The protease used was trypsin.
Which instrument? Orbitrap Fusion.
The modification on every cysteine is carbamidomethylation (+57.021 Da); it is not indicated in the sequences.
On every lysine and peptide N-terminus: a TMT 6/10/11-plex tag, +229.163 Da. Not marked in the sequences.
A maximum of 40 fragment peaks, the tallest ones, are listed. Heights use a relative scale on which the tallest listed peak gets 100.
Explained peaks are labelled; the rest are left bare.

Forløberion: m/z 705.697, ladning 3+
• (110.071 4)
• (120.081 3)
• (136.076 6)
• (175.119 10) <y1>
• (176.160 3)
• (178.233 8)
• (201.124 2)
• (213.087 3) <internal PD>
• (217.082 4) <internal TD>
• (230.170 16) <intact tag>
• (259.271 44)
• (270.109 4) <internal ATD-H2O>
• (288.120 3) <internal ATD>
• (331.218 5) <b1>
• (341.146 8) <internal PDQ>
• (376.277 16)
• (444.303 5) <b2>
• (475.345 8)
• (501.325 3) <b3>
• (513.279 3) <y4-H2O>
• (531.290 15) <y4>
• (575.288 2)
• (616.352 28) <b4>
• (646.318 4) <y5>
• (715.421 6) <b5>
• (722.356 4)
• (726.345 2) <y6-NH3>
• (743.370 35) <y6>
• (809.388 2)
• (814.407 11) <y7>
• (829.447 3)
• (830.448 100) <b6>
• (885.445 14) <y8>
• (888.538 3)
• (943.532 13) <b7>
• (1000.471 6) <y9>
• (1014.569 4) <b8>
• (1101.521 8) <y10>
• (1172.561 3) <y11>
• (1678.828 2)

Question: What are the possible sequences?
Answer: TIGDVDIATDAAPDQVER
P(correct): 0.99
Competing matches: -

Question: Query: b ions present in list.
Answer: b1, b2, b3, b4, b5, b6, b7 and b8.

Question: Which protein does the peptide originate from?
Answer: CCA-adding enzyme (cca, P42977), residues 37 to 54.

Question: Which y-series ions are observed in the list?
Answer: y1, y4, y5, y6, y7, y8, y9, y10 and y11.